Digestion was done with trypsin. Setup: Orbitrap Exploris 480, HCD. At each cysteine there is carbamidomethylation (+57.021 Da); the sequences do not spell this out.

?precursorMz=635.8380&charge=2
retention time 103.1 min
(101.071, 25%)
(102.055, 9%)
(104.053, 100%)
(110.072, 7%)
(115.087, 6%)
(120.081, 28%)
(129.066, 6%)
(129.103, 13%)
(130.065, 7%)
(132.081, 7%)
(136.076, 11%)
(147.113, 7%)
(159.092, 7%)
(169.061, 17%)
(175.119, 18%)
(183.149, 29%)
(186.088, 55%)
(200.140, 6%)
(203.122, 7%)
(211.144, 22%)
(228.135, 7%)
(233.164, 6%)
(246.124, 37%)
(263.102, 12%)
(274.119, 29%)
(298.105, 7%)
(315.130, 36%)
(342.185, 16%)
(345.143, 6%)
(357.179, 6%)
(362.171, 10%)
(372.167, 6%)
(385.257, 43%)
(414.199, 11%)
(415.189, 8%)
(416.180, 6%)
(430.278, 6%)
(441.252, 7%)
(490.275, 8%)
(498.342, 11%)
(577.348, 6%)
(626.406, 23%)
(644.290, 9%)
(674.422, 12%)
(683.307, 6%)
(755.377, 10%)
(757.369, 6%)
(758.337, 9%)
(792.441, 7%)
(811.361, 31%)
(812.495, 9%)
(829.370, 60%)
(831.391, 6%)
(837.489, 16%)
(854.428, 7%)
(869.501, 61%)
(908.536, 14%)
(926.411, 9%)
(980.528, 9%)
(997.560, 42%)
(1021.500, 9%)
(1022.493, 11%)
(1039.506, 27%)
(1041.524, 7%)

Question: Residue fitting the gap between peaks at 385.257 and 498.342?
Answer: Subtraction gives 113.085, which matches the residue mass of leucine or isoleucine (L/I) (113.084).

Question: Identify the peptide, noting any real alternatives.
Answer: SWQGWQIPIR, very high, 99%

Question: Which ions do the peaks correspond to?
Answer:
869.501  y7
385.257  y3
997.560  y8
246.124  a2
274.119  b2
101.071  imm(Q)
626.406  y5
175.119  y1
498.342  y4
980.528  y8-NH3
159.092  imm(W)
372.167  int(WQG)

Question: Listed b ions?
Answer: b2.

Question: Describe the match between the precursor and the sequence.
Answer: The m/z calculates to 635.8382, so the error is -0.3 ppm.